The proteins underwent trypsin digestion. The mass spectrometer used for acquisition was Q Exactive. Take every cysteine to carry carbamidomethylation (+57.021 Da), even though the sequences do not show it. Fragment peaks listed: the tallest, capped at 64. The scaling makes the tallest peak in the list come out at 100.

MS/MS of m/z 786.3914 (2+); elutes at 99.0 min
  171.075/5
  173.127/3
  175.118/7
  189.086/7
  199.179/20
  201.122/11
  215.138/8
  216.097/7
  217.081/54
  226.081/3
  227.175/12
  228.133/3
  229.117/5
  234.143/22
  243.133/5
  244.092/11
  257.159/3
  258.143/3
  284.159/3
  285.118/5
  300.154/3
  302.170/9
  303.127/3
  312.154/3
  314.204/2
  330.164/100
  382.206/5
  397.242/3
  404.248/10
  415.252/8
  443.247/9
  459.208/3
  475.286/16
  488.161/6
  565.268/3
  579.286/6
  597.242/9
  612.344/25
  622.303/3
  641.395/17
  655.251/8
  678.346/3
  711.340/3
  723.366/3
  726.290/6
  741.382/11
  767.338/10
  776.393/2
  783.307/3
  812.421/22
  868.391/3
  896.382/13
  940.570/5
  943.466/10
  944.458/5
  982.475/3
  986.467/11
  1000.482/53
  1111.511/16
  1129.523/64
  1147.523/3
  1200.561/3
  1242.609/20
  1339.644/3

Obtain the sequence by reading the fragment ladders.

The precursor's neutral mass is 1570.768 Da, given m/z 786.3914 and charge 2+.

y-ion ladder, read starting at the C-terminus, from H2O plus a proton (19.018):
y2 234.143: +215.125 = maybe K + S; order not shown
y4 404.248: +170.105 = maybe A + V, or G + L/I; order not shown
y5 475.286: +71.038 = A
y6 612.344: +137.058 = H
y7 741.382: +129.038 = E
y8 812.421: +71.039 = A
y9 943.466: +131.045 = M
y10 1000.482: +57.016 = G
y11 1129.523: +129.041 = E
y12 1242.609: +113.086 = L/I
Whole peptide (MH+) minus the last y ion: 329.17 = unidentified residues

The b ladder begins at 1.007 (a proton) and is read from the N-terminus:
b2 217.081: +216.074 = maybe D + T, or E + S; order not shown
b3 330.164: +113.083 = L/I
b4 443.247: +113.083 = L/I

Combined: [216.074 Da]LLEGMAEHA[170.105 Da][215.125 Da]. These steps give only the mass of each gap. Leu and Ile weigh the same, so both are written L.

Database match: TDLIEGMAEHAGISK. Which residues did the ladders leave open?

216.074 = TD (calculated 216.075)
170.105 = GI (calculated 170.106)
215.125 = SK (calculated 215.127)
Peptide mass: 1570.766 Da (calculated).

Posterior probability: 99%
Annotation: b3 (330.164), y11 (1129.523), b2 (217.081), y10 (1000.482), y6 (612.344), y2 (234.143), y8 (812.421), internal LI-28 (199.179), y12 (1242.609), y5 (475.286), y11-18 (1111.511), internal LI (227.175), internal IS (201.122), y7 (741.382), y4 (404.248), y9 (943.466), a3 (302.170), b4 (443.247), internal IE-28 (215.138), a4 (415.252), a2 (189.086), internal DL (229.117), internal IE (243.133), internal GIS (258.143), internal IEG (300.154), y11^2+ (565.268), b3-18 (312.154), y10-18 (982.475), y13^2+ (678.346), internal IS-28 (173.127)